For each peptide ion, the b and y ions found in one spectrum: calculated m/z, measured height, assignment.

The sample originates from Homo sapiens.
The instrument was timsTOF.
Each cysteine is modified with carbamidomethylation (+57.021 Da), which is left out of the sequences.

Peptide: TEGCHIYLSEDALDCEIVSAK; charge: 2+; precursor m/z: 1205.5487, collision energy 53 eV
404.250[90] <y4>
448.150[93] <b4>
517.334[61] <y5>
585.209[74] <b5>
698.293[71] <b6>
806.408[55] <y7>
861.356[58] <b7>
921.435[100] <y8>
1061.472[13] <b9>
1349.625[30] <y12>
1376.579[43] <b12>

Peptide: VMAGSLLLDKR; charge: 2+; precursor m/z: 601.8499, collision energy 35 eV
302.153[33] <b3>
303.214[48] <y2>
418.241[28] <y3>
531.325[45] <y4>
559.291[53] <b6>
644.409[91] <y5>
757.493[41] <y6>
844.525[93] <y7>
901.547[65] <y8>
972.584[100] <y9>
1103.624[60] <y10>

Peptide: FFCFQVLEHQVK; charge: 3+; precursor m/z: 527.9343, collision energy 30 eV
246.181[25] <y2>
295.144[32] <b2>
374.240[28] <y3>
455.175[21] <b3>
511.299[45] <y4>
564.314[27] <y9^2+>
602.243[28] <b4>
640.341[42] <y5>
644.329[66] <y10^2+>
717.864[39] <y11^2+>
718.345[6] <b11^2+>
753.425[100] <y6>
852.494[46] <y7>
980.552[26] <y8>
1127.621[24] <y9>

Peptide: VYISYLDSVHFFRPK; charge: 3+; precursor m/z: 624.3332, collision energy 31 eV
547.335[60] <y4>
623.341[56] <y10^2+>
694.404[100] <y5>
704.872[69] <y11^2+>
748.388[26] <y12^2+>
804.930[95] <y13^2+>
831.462[44] <y6>
886.462[77] <y14^2+>
1408.737[16] <y11>

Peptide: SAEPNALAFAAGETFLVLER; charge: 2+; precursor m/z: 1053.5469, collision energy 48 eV
417.246[65] <y3>
516.314[9] <y4>
570.252[82] <b6>
683.336[65] <b7>
754.373[65] <b8>
776.466[69] <y6>
877.514[55] <y7>
901.441[30] <b9>
972.479[94] <b10>
1043.516[45] <b11>
1063.578[30] <y9>
1134.615[11] <y10>
1205.652[100] <y11>
1423.758[31] <y13>
1536.842[22] <y14>

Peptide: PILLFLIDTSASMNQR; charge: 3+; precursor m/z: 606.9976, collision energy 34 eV
318.150[100] <y5^2+>
584.381[43] <b5>
635.293[72] <y5>
697.465[67] <b6>
706.330[24] <y6>
793.362[8] <y7>
894.410[54] <y8>
1009.437[20] <y9>

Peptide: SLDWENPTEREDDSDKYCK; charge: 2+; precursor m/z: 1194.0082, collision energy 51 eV
307.143[46] <y2>
470.207[14] <y3>
598.302[53] <y4>
631.272[67] <b5>
800.361[100] <y6>

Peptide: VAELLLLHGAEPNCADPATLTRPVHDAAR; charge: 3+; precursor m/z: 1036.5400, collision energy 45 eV
300.155[100] <b3>
317.193[84] <y3>
413.239[55] <b4>
526.324[13] <b5>
639.408[83] <b6>
702.889[77] <y13^2+>
752.492[24] <b7>
765.400[57] <y7>
889.551[42] <b8>
946.572[61] <b9>
981.484[81] <y18^2+>
1110.035[42] <y21^2+>
1146.652[56] <b11>
1178.564[50] <y22^2+>
1404.732[95] <y26^2+>
1404.771[50] <y13>

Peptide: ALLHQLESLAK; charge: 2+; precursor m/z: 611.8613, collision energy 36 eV
331.234[57] <y3>
418.266[100] <y4>
435.271[46] <b4>
547.309[53] <y5>
563.330[55] <b5>
660.393[44] <y6>
676.414[38] <b6>
788.451[84] <y7>
805.457[47] <b7>
892.489[62] <b8>
925.510[77] <y8>
1005.573[43] <b9>
1038.594[21] <y9>
1076.610[72] <b10>

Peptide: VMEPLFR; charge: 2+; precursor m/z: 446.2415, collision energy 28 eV
322.187[29] <y2>
360.159[49] <b3>
435.271[36] <y3>
532.324[89] <y4>
661.367[68] <y5>
792.407[100] <y6>